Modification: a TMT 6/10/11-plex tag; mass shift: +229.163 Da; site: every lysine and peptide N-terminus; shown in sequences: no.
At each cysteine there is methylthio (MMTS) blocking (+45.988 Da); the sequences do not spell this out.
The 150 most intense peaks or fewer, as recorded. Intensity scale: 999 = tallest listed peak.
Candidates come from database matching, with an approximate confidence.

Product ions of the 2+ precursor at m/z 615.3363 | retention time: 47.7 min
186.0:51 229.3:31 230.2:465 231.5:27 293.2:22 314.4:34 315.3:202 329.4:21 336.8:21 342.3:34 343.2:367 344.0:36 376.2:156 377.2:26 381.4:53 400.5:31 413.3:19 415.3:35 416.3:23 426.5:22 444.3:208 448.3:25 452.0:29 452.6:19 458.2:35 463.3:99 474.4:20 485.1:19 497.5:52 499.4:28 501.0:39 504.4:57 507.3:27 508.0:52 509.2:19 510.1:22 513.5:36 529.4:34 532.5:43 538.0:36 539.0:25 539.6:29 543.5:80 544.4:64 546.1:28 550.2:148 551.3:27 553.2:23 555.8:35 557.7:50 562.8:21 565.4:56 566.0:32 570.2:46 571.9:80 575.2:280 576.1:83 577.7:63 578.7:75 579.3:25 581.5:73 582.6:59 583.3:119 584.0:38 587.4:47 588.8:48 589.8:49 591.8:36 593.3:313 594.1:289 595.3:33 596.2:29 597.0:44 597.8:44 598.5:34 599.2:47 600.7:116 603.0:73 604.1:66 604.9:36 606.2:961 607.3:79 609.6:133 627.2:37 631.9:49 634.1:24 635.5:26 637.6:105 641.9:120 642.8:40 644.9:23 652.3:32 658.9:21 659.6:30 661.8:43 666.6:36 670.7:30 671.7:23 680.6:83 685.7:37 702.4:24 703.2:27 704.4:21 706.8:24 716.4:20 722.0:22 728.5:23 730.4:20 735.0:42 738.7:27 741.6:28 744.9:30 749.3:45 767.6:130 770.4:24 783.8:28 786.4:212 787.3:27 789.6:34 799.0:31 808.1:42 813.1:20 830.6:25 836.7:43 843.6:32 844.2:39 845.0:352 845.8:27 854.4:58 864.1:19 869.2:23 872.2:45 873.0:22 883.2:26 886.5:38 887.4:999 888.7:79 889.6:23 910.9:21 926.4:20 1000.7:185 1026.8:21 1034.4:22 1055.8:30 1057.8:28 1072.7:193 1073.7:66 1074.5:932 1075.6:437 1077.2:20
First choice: ITCSSSK
Chance of being right: 50%
Competing matches: LTCSSSK (confidence 50%)
These differ only by I and L, which have the same mass.
Assigned peaks (top candidate): 376.2: y1; 463.3: y2; 550.2: y3; 786.4: y5; 887.4: y6; 343.2: b1; 444.3: b2; 593.3: b3; 854.4: b6; 575.2: b3-H2O; 749.3: b5-H2O; 315.3: a1; 606.2: parent-H2O^2; 377.2: y1 13C; 551.3: y3 13C; 576.1: b3-H2O 13C; 787.3: y5 13C

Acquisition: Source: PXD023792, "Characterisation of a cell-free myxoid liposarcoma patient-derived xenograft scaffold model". Species: Homo sapiens. Sample details: material: decellularised tumour scaffold; clinical group: myxoid liposarcoma. The sample was digested using trypsin. Mass spectrometer: Orbitrap Fusion. Fragmentation method: CID. Fragments were measured at unit resolution, so match them within 0.5 m/z.